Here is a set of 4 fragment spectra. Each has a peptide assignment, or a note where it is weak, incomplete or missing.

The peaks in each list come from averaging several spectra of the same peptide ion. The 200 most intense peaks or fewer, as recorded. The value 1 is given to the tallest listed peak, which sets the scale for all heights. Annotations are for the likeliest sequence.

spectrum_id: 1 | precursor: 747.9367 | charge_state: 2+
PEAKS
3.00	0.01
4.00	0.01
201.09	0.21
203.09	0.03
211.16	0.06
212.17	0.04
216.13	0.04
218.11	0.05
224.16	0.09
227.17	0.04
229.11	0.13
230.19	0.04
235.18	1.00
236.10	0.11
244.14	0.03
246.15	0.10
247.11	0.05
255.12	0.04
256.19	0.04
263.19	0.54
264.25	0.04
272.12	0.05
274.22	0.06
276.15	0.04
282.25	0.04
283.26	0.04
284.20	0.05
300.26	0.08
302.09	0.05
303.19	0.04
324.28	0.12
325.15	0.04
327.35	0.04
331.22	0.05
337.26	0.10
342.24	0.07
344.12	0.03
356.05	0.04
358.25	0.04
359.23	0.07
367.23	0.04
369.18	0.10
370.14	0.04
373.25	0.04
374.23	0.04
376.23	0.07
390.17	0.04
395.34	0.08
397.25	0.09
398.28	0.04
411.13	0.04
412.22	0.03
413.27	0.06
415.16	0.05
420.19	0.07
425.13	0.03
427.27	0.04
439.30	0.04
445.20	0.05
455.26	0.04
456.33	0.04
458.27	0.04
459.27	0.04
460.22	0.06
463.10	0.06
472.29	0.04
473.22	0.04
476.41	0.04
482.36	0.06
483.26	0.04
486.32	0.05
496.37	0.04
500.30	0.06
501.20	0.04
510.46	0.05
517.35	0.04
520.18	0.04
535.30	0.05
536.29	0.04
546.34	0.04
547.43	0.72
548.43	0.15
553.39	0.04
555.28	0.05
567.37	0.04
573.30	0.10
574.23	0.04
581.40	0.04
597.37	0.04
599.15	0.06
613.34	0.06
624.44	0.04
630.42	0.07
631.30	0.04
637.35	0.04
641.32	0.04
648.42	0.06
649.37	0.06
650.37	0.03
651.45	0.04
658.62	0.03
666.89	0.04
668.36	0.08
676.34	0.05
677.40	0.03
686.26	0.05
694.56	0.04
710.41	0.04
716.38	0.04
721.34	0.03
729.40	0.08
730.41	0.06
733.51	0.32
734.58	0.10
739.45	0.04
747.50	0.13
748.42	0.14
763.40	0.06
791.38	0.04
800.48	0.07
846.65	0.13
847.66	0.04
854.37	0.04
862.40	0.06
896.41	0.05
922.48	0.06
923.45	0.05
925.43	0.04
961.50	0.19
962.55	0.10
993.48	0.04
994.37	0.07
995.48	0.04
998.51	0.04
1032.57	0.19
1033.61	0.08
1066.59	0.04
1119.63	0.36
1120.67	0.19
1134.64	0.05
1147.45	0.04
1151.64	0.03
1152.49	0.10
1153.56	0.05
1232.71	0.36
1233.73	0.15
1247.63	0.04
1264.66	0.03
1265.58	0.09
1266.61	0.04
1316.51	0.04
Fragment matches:
| m/z | ion |
|---|---|
| 201.09 | y2-NH3 |
| 218.11 | y2 |
| 235.18 | a2 |
| 246.15 | b2-NH3 |
| 263.19 | b2 |
| 337.26 | y3 |
| 358.25 | b3-H2O |
| 376.23 | b3 |
| 445.20 | b4-H2O |
| 547.43 | y5 |
| 548.43 | y5 13C |
| 649.37 | b6 |
| 733.51 | y6 |
| 734.58 | y6 13C |
| 846.65 | y7 |
| 847.66 | y7 13C |
| 961.50 | y8 |
| 962.55 | y8 13C |
| 1032.57 | y9 |
| 1033.61 | y9 13C |
| 1119.63 | y10 |
| 1120.67 | y10 13C |
| 1232.71 | y11 |
| 1233.73 | y11 13C |
Top hit: YVLSADIWPLL[+6.0201]AK [99%]
Modified residues: a heavy SILAC label on L11
From protein: UTP--glucose-1-phosphate uridylyltransferase (galU, P0AEP3)
Location: 218-230
Order not shown by the fragments: Y1-V2, P9-L10, A12-K13

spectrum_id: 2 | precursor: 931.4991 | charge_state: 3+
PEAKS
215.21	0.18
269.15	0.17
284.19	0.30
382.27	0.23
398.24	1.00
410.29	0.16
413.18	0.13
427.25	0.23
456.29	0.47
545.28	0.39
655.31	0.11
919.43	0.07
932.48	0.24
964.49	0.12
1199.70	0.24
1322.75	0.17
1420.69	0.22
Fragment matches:
| m/z | ion |
|---|---|
| 215.21 | b2 |
| 269.15 | b3-NH3 |
| 284.19 | y3-NH3 |
| 398.24 | y4 |
| 456.29 | b5 |
| 545.28 | y5 |
Top hit: TLAGLPGNLPSVTGASQETVLGAIFPANP [60%]; or anything else [40%]

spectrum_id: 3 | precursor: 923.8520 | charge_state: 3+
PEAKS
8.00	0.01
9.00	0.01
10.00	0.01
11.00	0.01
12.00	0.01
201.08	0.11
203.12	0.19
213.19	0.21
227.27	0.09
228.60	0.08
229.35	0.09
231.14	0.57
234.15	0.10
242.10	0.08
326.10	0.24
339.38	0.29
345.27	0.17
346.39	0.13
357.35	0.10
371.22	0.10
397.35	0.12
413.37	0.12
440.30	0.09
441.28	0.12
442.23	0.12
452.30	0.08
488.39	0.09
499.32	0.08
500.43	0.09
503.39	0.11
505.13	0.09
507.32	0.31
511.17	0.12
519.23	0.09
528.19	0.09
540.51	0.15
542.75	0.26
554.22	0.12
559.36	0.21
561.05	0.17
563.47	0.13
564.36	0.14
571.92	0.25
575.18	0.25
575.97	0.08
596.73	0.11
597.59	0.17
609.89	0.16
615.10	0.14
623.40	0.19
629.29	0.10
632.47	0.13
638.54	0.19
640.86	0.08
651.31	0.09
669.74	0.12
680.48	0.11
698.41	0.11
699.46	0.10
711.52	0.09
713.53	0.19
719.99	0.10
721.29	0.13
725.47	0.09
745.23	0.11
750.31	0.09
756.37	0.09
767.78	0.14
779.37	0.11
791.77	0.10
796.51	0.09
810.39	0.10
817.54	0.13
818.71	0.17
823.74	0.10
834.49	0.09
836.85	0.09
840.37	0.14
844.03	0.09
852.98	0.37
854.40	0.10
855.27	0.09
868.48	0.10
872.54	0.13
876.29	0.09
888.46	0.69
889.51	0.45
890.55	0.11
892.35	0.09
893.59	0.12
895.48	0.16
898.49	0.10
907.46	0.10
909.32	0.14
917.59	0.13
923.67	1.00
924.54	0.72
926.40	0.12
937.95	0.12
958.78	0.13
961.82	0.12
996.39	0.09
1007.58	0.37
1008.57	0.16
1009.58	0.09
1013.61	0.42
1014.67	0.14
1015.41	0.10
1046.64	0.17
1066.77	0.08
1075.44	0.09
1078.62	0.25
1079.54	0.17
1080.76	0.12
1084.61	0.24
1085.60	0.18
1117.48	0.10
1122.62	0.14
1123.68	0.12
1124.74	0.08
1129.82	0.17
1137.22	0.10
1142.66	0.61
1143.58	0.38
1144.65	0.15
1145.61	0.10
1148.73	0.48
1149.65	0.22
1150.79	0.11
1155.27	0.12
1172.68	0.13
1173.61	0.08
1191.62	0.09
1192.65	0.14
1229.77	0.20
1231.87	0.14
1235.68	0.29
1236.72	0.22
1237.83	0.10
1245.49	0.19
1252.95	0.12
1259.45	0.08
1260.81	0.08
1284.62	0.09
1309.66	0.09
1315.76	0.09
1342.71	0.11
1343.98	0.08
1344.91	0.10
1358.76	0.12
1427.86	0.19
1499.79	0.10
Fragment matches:
| m/z | ion |
|---|---|
| 203.12 | a2 |
| 213.19 | b2-H2O |
| 231.14 | b2 |
| 234.15 | y2 |
| 441.28 | b4 |
| 519.23 | y5 |
| 571.92 | y11 2+ |
| 632.47 | y6 |
| 711.52 | b13 2+ |
| 817.54 | y8 |
| 1007.58 | b9 |
| 1008.57 | b9 13C |
| 1122.62 | b10 |
| 1123.68 | b10 13C |
| 1142.66 | y11 |
| 1143.58 | y11 13C |
| 1229.77 | y12 |
| 1235.68 | b11 |
| 1236.72 | b11 13C |
Top hit: VMIPLKPEVDIDAL[+6.0201]SPDLNALTAISK [90%]
Modified residues: a heavy SILAC label on L14
From protein: Uncharacterized isomerase YddE (yddE, P37757)
Location: 164-189
Order not shown by the fragments: V1-M2, I3-P4, L5-V9, D12-A13, P16-L18, N19-A20, T22-I24, S25-K26

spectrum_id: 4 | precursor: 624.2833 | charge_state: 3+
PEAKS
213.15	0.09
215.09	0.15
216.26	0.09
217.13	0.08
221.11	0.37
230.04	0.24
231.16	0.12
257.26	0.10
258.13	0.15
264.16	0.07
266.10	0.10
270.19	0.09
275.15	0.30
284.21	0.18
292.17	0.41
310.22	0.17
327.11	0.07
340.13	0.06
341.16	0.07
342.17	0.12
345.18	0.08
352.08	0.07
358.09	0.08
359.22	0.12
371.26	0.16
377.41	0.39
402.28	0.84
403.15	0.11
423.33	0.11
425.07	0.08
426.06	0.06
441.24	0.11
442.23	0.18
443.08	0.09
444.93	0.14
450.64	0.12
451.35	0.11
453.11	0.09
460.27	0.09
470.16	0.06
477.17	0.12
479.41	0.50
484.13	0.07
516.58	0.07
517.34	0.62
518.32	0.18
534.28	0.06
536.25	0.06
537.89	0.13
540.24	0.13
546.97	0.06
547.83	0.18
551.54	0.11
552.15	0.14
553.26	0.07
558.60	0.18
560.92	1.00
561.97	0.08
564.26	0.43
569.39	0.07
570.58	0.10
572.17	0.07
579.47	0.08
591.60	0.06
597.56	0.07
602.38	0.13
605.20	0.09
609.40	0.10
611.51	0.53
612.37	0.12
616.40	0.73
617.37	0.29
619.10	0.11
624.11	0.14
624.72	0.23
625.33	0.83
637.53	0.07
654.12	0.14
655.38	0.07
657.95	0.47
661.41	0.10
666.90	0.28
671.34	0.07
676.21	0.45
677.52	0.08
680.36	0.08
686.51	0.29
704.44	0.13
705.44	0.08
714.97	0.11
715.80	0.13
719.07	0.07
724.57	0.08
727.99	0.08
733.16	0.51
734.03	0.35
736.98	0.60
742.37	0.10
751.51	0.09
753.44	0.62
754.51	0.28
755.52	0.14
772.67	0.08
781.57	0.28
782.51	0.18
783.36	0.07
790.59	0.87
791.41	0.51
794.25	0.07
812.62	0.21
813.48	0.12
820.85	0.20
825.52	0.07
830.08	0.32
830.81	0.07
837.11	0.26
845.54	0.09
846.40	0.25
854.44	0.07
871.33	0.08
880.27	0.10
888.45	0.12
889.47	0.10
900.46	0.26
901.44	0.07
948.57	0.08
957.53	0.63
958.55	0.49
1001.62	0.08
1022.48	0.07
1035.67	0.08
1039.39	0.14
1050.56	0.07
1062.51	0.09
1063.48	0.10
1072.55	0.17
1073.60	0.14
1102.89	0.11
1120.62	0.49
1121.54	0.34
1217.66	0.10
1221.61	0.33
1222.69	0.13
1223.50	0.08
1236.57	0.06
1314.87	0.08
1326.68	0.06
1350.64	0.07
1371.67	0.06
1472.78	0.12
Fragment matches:
| m/z | ion |
|---|---|
| 264.16 | a2 |
| 275.15 | b2-NH3 |
| 292.17 | b2 |
| 345.18 | y3 |
| 377.41 | y7 2+ |
| 402.28 | y4 |
| 403.15 | y4 13C |
| 479.41 | y9 2+ |
| 517.34 | y5 |
| 518.32 | y5 13C |
| 560.92 | y10 2+ |
| 611.51 | y11 2+ |
| 616.40 | y6 |
| 617.37 | y6 13C |
| 676.21 | y12 2+ |
| 733.16 | y13 2+ |
| 753.44 | y7 |
| 754.51 | y7 13C |
| 790.59 | y14 2+ |
| 854.44 | y15 2+ |
| 900.46 | y8 |
| 901.44 | y8 13C |
| 957.53 | y9 |
| 958.55 | y9 13C |
| 1120.62 | y10 |
| 1121.54 | y10 13C |
| 1221.61 | y11 |
| 1222.69 | y11 13C |
| 1350.64 | y12 |
Top hit: YQNN[+0.9840]ETYGFHVDGAVR [50%]; or YQN[+0.9840]NETYGFHVDGAVR [45%]
The fragments leave the site open.
From protein: PKHD-type hydroxylase YbiX (ybiX, P75779)
Location: 87-102

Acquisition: The sample under study is from Escherichia coli. Fragmentation was carried out by HCD. MS2 resolution: low (0.5 m/z tolerance).